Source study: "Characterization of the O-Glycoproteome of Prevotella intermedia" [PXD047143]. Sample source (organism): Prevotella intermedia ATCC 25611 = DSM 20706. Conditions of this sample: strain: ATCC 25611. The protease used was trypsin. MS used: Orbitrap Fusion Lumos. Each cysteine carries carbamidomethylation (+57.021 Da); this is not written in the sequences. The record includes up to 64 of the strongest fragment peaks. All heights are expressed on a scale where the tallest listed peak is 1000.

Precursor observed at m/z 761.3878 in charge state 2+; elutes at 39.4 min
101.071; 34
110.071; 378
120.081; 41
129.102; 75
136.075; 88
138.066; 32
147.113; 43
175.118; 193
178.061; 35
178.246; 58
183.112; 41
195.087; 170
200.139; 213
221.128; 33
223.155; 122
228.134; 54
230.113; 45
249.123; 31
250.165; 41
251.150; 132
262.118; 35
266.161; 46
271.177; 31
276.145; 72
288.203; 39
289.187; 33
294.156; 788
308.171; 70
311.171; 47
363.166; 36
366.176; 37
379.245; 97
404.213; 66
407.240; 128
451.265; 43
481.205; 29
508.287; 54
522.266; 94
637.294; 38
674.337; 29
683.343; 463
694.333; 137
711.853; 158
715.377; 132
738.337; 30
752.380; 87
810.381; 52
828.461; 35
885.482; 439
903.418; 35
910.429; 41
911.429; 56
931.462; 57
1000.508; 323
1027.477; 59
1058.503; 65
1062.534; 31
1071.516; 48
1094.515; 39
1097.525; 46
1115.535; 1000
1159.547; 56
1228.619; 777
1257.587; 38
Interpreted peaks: 1115.535 y9, 294.156 b3, 1228.619 y10, 683.343 y11++, 885.482 y7, 110.071 imm(H), 1000.508 y8, 175.118 y1, 195.087 GH internal, 711.853 y12++, 251.150 HL internal, 715.377 y5, 407.240 b4, 223.155 HL-CO internal, 379.245 a4, 522.266 b5, 136.075 imm(Y), 752.380 precursor-H2O++, 129.102 a2, 276.145 b3-H2O, 308.171 GHL internal, 1071.516 b10, 1097.525 y9-H2O, 266.161 a3, 451.265 y3, 288.203 y2, 637.294 b6, 366.176 HLD internal, 828.461 y6, 271.177 y2-NH3, 674.337 b12++, 481.205 HLDN[+0.9840] internal
ID: VGHLDN[+0.9840]GLTYYIR (confidence 99%)
Elemental formula: C69H104N18O21 | Monoisotopic mass: 1520.7623 Da | Precursor mass error: -0.9 ppm | Matched intensity: 79% | Backbone bonds with an ion: 11 of 12 | Precursor neutral mass: 1520.761 Da | Stretches of unproven order: T9-Y10